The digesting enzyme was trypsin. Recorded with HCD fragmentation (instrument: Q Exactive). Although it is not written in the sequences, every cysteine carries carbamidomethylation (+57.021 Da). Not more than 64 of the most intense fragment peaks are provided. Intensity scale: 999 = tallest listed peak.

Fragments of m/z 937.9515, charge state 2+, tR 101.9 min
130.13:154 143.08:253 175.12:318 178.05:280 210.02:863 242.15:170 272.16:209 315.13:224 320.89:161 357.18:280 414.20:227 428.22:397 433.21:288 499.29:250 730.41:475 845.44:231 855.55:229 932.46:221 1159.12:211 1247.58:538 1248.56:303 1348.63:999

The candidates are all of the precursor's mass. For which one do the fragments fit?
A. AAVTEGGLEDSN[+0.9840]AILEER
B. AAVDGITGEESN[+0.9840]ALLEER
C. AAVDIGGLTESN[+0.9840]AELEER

B, i.e. AAVDGITGEESN[+0.9840]ALLEER. b and y ions that find a matching peak: 7 for A, 11 for B and 6 for C.

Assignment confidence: 0.99
Identified fragments:
- 143.08: b2
- 175.12: y1
- 242.15: b3
- 272.16: internal GIT
- 357.18: b4
- 414.20: b5
- 433.21: y3
- 730.41: y6
- 845.44: y7
- 932.46: y8
- 1247.58: y11
- 1348.63: y12